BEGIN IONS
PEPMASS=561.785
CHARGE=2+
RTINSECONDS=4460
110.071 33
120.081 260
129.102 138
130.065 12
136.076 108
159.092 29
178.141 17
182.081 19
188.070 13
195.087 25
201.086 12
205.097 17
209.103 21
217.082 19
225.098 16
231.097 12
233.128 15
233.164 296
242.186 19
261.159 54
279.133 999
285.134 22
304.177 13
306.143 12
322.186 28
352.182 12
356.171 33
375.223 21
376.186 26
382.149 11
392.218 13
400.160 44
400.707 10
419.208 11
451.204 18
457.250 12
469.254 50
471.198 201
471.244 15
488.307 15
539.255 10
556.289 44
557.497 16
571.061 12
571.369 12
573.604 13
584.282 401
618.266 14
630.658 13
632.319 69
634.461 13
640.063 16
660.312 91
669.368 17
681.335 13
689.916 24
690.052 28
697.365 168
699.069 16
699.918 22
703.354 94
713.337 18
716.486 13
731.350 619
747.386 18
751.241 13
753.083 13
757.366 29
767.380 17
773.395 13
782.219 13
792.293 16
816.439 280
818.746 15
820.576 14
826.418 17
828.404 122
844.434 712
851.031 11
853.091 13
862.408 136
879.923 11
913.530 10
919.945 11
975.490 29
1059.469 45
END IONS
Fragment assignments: {"imm(H)": 110.07, "imm(F)": 120.08, "imm(Y)": 136.08, "y1": 182.08, "int(HA)": 209.10, "a2": 233.16, "b2": 261.16, "y2": 279.13, "int(FH)": 285.13, "int(HAL)": 322.19, "int(FHA)": 356.17, "b3": 376.19, "y3": 392.22, "int(DFH)": 400.16, "int(FHAL)": 469.25, "int(DFHA)": 471.20, "b8++": 471.24, "a5": 632.32, "b5": 660.31, "a6": 703.35, "b6-H2O": 713.34, "b6": 731.35, "y6": 747.39, "a7": 816.44, "b7-H2O": 826.42, "b7": 844.43, "y7": 862.41, "y8": 975.49}
Ranking:
1. FLDFHALPY	very high, 99%
PTMs: none
Molecular formula: C57H75N11O13
Intensity explained: 72%
Protein match: Prostaglandin E synthase 2 (PTGES2, Q9H7Z7)
Protein's organism: Homo sapiens
Precursor neutral mass: 1121.555 Da

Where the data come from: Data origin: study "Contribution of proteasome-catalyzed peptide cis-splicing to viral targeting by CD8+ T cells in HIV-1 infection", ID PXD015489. In terms of species, the sample is from Homo sapiens. Sample details: strain: C8166; material: T cell line cells; treatment: uninfected; extract: HLA class I-bound peptides (W6/32 immunoprecipitation). A protease was not used on the sample before the peptides were measured. Note that the instrument was Orbitrap Fusion Lumos.